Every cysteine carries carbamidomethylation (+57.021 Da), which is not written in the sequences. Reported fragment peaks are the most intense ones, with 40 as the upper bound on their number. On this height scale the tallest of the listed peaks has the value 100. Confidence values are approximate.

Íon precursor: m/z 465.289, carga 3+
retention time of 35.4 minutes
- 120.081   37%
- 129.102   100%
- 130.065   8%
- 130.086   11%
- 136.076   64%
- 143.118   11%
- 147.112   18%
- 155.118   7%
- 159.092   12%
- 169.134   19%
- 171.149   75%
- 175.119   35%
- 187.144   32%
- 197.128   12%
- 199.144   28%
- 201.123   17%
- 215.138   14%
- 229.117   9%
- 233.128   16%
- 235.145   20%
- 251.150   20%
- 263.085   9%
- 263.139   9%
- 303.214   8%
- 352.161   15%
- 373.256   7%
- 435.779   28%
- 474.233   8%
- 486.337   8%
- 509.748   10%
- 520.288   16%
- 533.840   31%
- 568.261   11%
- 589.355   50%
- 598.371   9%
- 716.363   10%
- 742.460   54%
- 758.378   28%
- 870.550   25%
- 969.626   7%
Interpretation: VVEPVKGAQIVVR (99%)
Modified residues: none
Cleavages seen: 8 of 12
Protein: Si:dkey-93h22.7 (A0A8C4ILU7)
Residues: 117-129
Fragment ions:
- 120.081   37% [unknown]
- 129.102   100% [unknown]
- 130.065   8% [unknown]
- 130.086   11% [unknown]
- 136.076   64% [unknown]
- 143.118   11% [unknown]
- 147.112   18% [unknown]
- 155.118   7% [unknown]
- 159.092   12% [unknown]
- 169.134   19% [unknown]
- 171.149   75% [a2]
- 175.119   35% [y1]
- 187.144   32% [unknown]
- 197.128   12% [unknown]
- 199.144   28% [b2]
- 201.123   17% [unknown]
- 215.138   14% [unknown]
- 229.117   9% [unknown]
- 233.128   16% [unknown]
- 235.145   20% [unknown]
- 251.150   20% [unknown]
- 263.085   9% [unknown]
- 263.139   9% [unknown]
- 303.214   8% [unknown]
- 352.161   15% [unknown]
- 373.256   7% [y3]
- 435.779   28% [y8²⁺]
- 474.233   8% [unknown]
- 486.337   8% [y4]
- 509.748   10% [unknown]
- 520.288   16% [unknown]
- 533.840   31% [y10²⁺]
- 568.261   11% [unknown]
- 589.355   50% [y11-H2O²⁺]
- 598.371   9% [unknown]
- 716.363   10% [unknown]
- 742.460   54% [y7]
- 758.378   28% [unknown]
- 870.550   25% [y8]
- 969.626   7% [y9]

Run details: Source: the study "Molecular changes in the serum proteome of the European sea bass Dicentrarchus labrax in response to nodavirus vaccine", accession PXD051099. The sample under study is from Dicentrarchus labrax. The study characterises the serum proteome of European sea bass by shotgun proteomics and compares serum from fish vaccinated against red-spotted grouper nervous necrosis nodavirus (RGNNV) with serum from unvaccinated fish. The sample: material: blood serum. The enzyme used for digestion was trypsin. Instrument | Orbitrap Exploris 480.